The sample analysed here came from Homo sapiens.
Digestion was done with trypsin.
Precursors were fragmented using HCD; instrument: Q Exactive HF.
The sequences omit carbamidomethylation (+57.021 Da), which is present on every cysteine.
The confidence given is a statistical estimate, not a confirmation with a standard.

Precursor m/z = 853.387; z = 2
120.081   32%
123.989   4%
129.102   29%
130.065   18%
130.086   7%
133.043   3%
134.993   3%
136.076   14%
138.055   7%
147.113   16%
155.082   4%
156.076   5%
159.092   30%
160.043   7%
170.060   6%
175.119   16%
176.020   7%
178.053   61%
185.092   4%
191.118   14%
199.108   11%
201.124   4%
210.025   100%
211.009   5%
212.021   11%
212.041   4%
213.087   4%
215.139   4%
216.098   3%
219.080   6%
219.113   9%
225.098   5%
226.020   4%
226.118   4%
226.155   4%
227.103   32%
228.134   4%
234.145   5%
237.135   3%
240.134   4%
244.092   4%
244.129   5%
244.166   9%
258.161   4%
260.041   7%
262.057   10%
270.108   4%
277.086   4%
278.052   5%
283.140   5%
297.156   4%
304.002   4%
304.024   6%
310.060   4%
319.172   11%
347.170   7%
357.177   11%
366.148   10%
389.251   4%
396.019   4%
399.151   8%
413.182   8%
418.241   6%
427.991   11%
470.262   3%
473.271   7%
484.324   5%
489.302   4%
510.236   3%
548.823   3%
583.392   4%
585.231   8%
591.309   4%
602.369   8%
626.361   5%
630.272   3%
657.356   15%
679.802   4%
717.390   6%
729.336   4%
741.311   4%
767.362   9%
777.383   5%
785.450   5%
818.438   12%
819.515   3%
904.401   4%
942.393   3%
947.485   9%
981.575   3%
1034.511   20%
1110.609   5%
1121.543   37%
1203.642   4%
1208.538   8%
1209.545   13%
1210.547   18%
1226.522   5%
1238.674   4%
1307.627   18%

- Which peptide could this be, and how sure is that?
  * GDPEWSSETDALVGSR (prob. 99%)

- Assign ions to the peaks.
  159.092,immonium W
175.119,y1
226.118,VGS-H2O internal
244.129,VGS internal
270.108,b3
319.172,y3
399.151,b4
413.182,PEW internal
418.241,y4
585.231,b5
717.390,y7
767.362,y14²⁺
818.438,y8
947.485,y9
1034.511,y10
1121.543,y11
1307.627,y12
Probably co-isolated: FAM(+15.99)EPEEFDSDTLR, 2+, precursor 851.87. Ions: b2 219.113, b3 366.148, y3 389.251, y5 591.309, y10 1208.538